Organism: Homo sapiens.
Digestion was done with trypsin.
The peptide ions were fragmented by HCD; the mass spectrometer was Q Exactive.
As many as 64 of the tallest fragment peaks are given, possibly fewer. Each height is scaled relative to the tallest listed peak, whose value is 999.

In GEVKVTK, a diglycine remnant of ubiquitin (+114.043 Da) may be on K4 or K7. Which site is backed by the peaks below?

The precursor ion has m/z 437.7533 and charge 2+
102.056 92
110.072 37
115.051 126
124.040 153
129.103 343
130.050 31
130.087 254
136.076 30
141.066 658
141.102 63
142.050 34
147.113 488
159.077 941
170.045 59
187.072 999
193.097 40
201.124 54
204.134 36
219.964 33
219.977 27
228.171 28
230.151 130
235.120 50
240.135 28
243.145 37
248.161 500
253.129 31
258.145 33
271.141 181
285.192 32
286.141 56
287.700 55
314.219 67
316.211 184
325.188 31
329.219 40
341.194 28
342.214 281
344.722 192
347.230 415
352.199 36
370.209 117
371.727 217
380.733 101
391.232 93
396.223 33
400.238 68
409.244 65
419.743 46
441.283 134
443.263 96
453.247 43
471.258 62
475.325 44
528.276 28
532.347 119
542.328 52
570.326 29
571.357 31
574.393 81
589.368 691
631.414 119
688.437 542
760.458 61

GEVK(gg)VTK, with K4 as the site. Checked against y1 at 147.113, y2 at 248.161 and y3 at 347.230: K4 fits, no fit for K7.

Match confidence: 0.99
Assignments: immonium E at 102.056 | y1-H2O at 129.103 | y1-NH3 at 130.087 | y1 at 147.113 | a2 at 159.077 | b2 at 187.072 | int(VT) at 201.124 | y2-H2O at 230.151 | y2 at 248.161 | a3 at 258.145 | b3 at 286.141 | int(VK(gg)-CO) at 314.219 | y3-H2O at 329.219 | int(VK(gg)) at 342.214 | y5++ at 344.722 | y3 at 347.230 | y6-H2O++ at 400.238 | y6++ at 409.244 | int(VK(gg)V) at 441.283 | int(K(gg)VT) at 443.263 | int(EVK(gg)-H2O) at 453.247 | int(EVK(gg)) at 471.258 | b4 at 528.276 | int(VK(gg)VT) at 542.328 | int(EVK(gg)V) at 570.326 | y4-H2O at 571.357 | y4 at 589.368 | y5 at 688.437